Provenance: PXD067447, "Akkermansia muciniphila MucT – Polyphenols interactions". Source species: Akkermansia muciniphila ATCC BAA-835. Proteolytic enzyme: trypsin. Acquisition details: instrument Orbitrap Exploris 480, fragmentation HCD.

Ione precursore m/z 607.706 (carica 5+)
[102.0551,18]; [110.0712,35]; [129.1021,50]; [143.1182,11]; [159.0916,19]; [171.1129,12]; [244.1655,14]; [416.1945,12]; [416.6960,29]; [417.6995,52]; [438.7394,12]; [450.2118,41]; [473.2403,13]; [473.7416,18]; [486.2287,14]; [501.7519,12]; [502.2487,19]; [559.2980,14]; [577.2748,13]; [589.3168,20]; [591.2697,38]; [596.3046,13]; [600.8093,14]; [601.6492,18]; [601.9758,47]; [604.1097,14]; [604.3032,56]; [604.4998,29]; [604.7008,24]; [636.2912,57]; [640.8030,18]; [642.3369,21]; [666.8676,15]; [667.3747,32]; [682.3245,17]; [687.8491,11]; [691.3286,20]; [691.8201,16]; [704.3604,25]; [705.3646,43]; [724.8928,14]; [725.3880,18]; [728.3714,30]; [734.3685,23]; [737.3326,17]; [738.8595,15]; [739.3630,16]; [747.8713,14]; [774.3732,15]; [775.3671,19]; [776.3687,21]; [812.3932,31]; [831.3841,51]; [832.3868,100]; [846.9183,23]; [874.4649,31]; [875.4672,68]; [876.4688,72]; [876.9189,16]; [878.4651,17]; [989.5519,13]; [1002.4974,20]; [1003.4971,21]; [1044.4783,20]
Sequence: TWNREDLEHVTLEQALKHPTWSMGR (firm)
Modifications: none; Formula: C133H204N40O40S; Calculated monoisotopic mass: 3033.4879 Da; Matched intensity: 36%; Protein's organism: Akkermansia muciniphila; Measured neutral mass: 3033.494 Da
Peak annotations: 102.0551 imm(E) | 110.0712 imm(H) | 159.0916 imm(W) | 417.6995 y7^2+ | 450.2118 y4 | 486.2287 y8^2+ | 591.2697 b9^2+ | 604.3032 precursor-NH3^5+ | 604.4998 precursor-NH3^5+ iso1 | 604.7008 precursor-NH3^5+ iso2 | 636.2912 y5 | 640.8030 b10^2+ | 642.3369 y11^2+ | 682.3245 b11-H2O^2+ | 691.3286 b11^2+ | 734.3685 b18^3+ | 737.3326 y6 | 738.8595 b12-H2O^2+ | 739.3630 b12-NH3^2+ | 747.8713 b12^2+ | 812.3932 b13^2+ | 1044.4783 b8